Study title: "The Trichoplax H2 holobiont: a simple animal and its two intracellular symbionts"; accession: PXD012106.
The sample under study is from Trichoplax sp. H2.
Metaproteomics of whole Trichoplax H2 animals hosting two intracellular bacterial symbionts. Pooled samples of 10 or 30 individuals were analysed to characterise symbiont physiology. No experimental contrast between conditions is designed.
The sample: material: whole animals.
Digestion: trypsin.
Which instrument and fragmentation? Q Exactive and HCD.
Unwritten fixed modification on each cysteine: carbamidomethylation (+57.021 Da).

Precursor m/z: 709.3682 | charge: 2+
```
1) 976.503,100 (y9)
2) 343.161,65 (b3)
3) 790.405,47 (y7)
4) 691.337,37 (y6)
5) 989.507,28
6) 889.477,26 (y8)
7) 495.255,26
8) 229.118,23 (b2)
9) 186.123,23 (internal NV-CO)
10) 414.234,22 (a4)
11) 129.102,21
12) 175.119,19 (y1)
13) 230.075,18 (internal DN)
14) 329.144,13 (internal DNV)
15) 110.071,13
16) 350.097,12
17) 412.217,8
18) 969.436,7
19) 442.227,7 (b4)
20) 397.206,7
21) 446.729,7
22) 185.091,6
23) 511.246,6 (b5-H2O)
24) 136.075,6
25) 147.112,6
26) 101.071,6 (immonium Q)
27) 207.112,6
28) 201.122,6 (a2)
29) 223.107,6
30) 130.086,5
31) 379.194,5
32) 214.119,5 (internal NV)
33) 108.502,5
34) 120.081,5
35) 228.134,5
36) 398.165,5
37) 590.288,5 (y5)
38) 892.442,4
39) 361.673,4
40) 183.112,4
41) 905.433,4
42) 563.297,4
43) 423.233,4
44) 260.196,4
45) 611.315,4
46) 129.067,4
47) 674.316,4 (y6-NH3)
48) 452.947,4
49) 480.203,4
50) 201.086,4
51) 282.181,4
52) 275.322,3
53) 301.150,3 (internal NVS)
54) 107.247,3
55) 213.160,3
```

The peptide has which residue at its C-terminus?
R, that is, arginine.

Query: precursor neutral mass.
Neutral mass = 2 × (m/z − 1.00728) = 1416.722 Da.

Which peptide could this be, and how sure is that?
IDNVSVVTTQGER
Certainty: near certain

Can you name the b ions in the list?
b2, b3 and b4.

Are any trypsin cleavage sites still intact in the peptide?
It has none.

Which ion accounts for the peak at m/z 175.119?
The signal at m/z 175.119 corresponds to y1, namely the last residue (R), charge 1+.

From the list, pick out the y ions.
y1, y5, y6, y7, y8 and y9.